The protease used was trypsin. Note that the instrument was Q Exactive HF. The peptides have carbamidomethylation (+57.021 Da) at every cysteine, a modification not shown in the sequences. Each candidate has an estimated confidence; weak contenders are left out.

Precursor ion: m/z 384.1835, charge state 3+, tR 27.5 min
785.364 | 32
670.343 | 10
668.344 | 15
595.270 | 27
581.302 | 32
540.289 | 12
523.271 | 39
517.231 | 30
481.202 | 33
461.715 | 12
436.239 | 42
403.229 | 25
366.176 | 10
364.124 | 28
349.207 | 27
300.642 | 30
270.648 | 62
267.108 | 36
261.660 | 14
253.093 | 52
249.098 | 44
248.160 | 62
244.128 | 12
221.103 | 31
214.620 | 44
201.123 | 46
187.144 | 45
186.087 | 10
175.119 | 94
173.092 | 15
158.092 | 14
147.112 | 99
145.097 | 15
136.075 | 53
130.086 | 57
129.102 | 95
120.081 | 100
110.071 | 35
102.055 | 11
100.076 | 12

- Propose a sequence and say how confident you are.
  VEHDFSSTTK (high, 99%)

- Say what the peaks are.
  y1 at 147.11; y2 at 248.16; y3 at 349.21; y4 at 436.24; y5 at 523.27; y6 at 670.34; y7 at 785.36; y8(2+) at 461.72; b3 at 366.18; b4 at 481.20; y1-18 at 129.10; y1-17 at 130.09; y9-18(2+) at 517.23; a2 at 201.12; internal-EH-18 at 249.10; internal-HD at 253.09; internal-EH at 267.11; Imm-E at 102.06; Imm-H at 110.07; Imm-F at 120.08

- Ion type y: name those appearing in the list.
  y1, y2, y3, y4, y5, y6, y7 and y8.

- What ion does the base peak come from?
  For m/z 120.081, the assignment is Imm-F: the immonium ion of phenylalanine.